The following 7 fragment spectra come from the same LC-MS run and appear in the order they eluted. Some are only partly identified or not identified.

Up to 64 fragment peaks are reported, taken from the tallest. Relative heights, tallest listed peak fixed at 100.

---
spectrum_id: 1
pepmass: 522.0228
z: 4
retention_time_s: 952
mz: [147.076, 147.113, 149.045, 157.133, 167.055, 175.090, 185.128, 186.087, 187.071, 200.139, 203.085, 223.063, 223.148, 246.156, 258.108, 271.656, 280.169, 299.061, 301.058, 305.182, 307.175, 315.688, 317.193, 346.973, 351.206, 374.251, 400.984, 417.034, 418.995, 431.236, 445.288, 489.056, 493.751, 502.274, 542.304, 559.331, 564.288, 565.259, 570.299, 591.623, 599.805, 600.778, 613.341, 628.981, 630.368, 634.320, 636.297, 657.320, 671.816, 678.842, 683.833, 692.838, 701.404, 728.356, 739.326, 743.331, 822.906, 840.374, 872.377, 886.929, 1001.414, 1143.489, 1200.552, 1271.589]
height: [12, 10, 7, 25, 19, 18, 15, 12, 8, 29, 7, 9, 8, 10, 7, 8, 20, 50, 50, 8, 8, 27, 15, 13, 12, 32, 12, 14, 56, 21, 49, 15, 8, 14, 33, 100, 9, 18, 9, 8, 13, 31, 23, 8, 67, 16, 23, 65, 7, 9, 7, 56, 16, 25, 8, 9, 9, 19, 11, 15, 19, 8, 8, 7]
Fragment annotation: -
Call: not identified

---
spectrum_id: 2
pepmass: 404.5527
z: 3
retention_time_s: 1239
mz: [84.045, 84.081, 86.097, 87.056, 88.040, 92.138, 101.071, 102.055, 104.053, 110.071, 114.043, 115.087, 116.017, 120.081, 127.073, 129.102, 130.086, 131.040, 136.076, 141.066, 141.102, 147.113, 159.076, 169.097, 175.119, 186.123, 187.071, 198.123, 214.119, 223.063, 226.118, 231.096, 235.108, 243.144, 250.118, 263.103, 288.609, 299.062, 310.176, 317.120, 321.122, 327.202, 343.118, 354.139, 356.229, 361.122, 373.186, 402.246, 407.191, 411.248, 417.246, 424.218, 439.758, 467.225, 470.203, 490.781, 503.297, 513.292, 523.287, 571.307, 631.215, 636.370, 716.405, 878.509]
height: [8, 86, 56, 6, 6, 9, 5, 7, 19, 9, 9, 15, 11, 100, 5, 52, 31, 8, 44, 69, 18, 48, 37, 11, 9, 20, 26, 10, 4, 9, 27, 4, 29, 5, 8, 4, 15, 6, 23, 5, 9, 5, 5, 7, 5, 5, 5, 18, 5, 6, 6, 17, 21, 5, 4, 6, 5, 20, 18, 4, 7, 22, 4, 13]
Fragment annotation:
120.08	imm(F)
84.08	imm(K-17)
86.10	imm(L/I)
129.10	y1-18
147.11	y1
136.08	imm(Y)
159.08	a2
130.09	y1-17
235.11	int DF-28
187.07	b2
310.18	y2
636.37	y5
439.76	y7^2
186.12	int VN-28
513.29	y8^2
523.29	y4
424.22	y3
878.51	y7
88.04	imm(D)
411.25	y6^2
87.06	imm(N)
407.19	y3-17
243.14	int GK[Carbamidomethyl]
356.23	int GK[Carbamidomethyl]I
327.20	int IVN
503.30	int FGK[Carbamidomethyl]I
214.12	int VN
263.10	int DF
Call: ADFGK[Carbamidomethyl]IVNYK
Conf.: 0.90
Theoretical neutral mass: 1210.6346 Da; Precursor mass error: +1.4 ppm; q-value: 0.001

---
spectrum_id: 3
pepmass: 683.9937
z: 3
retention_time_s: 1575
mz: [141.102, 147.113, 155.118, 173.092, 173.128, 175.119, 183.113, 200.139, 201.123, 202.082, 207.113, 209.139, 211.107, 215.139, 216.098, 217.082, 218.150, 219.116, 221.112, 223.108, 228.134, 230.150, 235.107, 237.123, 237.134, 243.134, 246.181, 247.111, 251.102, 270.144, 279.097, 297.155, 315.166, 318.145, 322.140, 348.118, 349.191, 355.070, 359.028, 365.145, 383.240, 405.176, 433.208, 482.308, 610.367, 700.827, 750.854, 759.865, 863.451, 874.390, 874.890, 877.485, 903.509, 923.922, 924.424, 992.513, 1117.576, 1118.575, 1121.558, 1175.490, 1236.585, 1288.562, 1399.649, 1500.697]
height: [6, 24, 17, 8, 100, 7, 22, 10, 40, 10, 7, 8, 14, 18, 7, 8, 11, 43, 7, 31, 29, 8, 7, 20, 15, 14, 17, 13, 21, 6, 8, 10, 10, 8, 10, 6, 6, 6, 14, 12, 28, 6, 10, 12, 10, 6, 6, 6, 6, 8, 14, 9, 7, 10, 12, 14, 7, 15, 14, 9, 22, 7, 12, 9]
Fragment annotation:
173.13	a2
201.12	b2
147.11	y1
183.11	b2-18
874.89	y14^2 M+1
1399.65	y11-17
924.42	y15^2 M+1
218.15	y2
200.14	y2-18
923.92	y15^2
1175.49	y9
1500.70	y12-17
874.39	y14^2
1288.56	y10
349.19	y3
750.85	y12-17^2
Call: SLVDDTKIDYC[Carbamidomethyl]KEMMAK at M+3
Conf.: 0.90
Theoretical neutral mass: 2045.9472 Da; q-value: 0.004

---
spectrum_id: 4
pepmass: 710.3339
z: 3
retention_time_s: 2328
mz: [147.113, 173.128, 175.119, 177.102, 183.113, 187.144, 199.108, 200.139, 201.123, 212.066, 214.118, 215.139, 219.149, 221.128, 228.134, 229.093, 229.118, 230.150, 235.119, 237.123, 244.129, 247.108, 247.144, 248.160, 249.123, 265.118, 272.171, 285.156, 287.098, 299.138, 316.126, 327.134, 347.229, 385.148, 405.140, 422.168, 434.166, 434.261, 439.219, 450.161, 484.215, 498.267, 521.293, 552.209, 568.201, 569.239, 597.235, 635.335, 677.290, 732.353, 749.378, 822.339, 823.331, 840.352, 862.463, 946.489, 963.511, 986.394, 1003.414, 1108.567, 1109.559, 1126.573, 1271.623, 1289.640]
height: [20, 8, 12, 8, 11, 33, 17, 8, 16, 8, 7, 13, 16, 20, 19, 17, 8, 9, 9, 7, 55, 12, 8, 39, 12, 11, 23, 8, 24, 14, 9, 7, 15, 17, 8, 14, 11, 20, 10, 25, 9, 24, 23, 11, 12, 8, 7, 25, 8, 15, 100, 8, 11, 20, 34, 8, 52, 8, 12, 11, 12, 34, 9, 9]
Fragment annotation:
749.38	y7
244.13	b3
963.51	y9
248.16	y2
1126.57	y10
862.46	y8
187.14	int TI-28
635.34	y6
450.16	int N[Deamidated]GNY
287.10	int N[Deamidated]GN
521.29	y5
147.11	y1
434.26	y4
840.35	b8
228.13	int IN
229.09	int NN
201.12	int VT
219.15	int VF-28
347.23	y3
732.35	y7-17
299.14	int YY-28
215.14	int TI
1003.41	b9
247.11	int YT-18
183.11	int VT-18
265.12	int YT
1108.57	y10-18
434.17	int FN[Deamidated]GN
823.33	b8-17
230.15	y2-18
1289.64	y11
316.13	int NNS
1271.62	y11-18
986.39	b9-17
200.14	int IN-28
822.34	b8-18
946.49	y9-17
677.29	b7
173.13	int VT-28
247.14	int VF
237.12	int YT-28
327.13	int YY
Call: SGVFN[Deamidated]GNYYYTINNSSVTK
Conf.: 0.90
Runners-up: SGVFNGN[Deamidated]YYYTINNSSVTK [0.05]
The site of the modification is ambiguous.
Theoretical neutral mass: 2127.9749 Da; Precursor mass error: +2.3 ppm; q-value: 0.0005

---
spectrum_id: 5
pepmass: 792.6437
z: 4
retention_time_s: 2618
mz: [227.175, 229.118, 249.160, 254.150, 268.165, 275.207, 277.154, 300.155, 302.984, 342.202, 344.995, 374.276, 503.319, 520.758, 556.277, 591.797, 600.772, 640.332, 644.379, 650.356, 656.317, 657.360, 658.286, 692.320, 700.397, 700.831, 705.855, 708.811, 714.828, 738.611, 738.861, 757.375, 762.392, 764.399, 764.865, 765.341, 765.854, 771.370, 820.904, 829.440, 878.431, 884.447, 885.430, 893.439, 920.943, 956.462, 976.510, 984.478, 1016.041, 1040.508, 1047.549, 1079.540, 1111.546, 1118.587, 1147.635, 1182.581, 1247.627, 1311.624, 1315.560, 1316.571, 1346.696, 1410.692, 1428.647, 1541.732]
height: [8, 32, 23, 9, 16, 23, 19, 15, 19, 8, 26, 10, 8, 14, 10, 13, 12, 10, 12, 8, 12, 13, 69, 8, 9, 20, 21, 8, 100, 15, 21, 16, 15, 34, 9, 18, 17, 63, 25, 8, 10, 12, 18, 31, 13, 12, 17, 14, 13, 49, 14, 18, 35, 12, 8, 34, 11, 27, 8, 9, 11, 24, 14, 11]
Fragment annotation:
714.83	y12^2
771.37	y13^2
229.12	b2
820.90	y14^2
1428.65	y12
956.46	b8
1541.73	y13
Call: VEDRIN[Deamidated]DLQSQIDVLPSGTFFC[Carbamidomethyl]TRNNK
Conf.: 0.55

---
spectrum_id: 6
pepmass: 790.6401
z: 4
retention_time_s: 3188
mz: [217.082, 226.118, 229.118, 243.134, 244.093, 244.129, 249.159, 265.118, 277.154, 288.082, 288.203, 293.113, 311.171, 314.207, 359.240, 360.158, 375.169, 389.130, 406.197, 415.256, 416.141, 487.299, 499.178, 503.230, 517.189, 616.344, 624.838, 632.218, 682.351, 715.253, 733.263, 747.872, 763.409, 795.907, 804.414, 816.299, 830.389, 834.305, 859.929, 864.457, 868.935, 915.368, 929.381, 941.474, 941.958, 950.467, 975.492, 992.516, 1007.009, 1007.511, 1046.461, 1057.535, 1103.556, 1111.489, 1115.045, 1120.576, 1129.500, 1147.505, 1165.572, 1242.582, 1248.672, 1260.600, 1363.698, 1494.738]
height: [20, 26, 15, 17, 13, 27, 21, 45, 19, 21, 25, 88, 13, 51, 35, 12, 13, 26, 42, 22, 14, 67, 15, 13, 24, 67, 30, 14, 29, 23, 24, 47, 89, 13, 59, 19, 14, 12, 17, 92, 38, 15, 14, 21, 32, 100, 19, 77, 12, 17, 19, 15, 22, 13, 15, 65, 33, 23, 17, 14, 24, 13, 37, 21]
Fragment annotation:
950.47	y15^2
864.46	y7
763.41	y6
293.11	int YE
992.52	y8
487.30	y4
616.34	y5
1120.58	y9
804.41	y13^2
314.21	b3
747.87	y12^2
265.12	int YE-28
406.20	int IYE
868.94	y14^2
1363.70	y11
359.24	y3
1129.50	b11-18
941.96	y15-17^2
624.84	y10^2
682.35	y11^2
244.13	int DK
389.13	int TN[Deamidated]GD
288.20	y2
1248.67	y10
1147.51	b11
415.26	b4
1103.56	y9-17
1494.74	y12
249.16	int IY-28
288.08	int N[Deamidated]GD
217.08	int TN[Deamidated]
277.15	int IY
975.49	y8-17
1046.46	b10
1165.57	y19^2
1007.51	y16^2 M+1
243.13	int EL
859.93	y14-18^2
1057.54	y17^2
1115.05	y18^2
416.14	int N[Deamidated]GDQ
830.39	b8
1242.58	b12-18
795.91	y13-17^2
244.09	int DQ
1260.60	b12
503.23	int MDKQ
375.17	int MDK
360.16	int LMD
1007.01	y16^2
Call: TIVTN[Deamidated]GDQTDTIYELMDKQQTFEQALR
Conf.: 0.85
Runners-up: TIVTNGDQ[Deamidated]TDTIYELMDKQQTFEQALR [0.10]
The site of the modification is ambiguous.
Theoretical neutral mass: 3158.5078 Da; Precursor mass error: +7.4 ppm; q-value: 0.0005

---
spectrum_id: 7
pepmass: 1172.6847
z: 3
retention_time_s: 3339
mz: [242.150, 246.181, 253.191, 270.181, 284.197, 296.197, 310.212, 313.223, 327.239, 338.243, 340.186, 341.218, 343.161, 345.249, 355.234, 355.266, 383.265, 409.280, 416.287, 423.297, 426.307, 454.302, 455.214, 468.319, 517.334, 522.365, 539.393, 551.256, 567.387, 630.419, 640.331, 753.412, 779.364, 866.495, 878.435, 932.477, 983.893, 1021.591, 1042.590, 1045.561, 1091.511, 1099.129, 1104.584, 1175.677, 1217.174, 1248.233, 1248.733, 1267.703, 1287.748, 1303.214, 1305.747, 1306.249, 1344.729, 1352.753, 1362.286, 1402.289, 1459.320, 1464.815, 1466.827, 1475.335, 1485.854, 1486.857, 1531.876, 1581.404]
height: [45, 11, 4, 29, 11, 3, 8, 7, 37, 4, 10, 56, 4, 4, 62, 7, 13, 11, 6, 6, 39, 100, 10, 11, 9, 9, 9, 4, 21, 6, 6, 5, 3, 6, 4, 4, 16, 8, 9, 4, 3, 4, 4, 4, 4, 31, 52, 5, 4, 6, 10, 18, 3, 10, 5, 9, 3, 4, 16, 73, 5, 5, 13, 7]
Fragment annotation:
454.30	b5
1475.34	y29^2
355.23	b4
1248.73	y25^2 M+1
242.15	b3
426.31	a5
327.24	y3-18
1248.23	y25^2
270.18	int GLV
567.39	b6
1306.25	y26^2 M+1
1466.83	y29-17^2
383.27	int IGLV
1531.88	y30^2
246.18	y2
284.20	int IGL
455.21	int PELN[Deamidated]
340.19	int IPE
1305.75	y26^2
539.39	a6
1042.59	y21^2
517.33	y5
1021.59	b10
310.21	int VIP
1581.40	y31^2
640.33	int PELN[Deamidated]GK
416.29	y4
423.30	int LVIP
630.42	y6
1486.86	y15 M+1
1485.85	y15
1362.29	y27^2
345.25	y3
1099.13	y22^2
1287.75	y13
343.16	int PTGS
Call: AIGLVIPELN[Deamidated]GKLIGSAQRVPTPTGSTTILTAVVK
Conf.: 0.90
Theoretical neutral mass: 3515.0338 Da; Precursor mass error: -0.4 ppm; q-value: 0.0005

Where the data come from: Source organism: Roseburia intestinalis L1-82. Mid-exponential cultures; bead-beating lysis, TCA precipitation, SDS-PAGE cut into five slices, in-gel tryptic digestion, C18 ZipTip desalting; nanoLC-MS/MS on Q Exactive; MaxQuant label-free quantification. Sample details: strain: L1-82; genome: PRJNA30005; medium: YCFA with 0.5% glucose; time: mid-exponential phase. Digestion enzyme: trypsin. Acquisition: HCD on Q Exactive.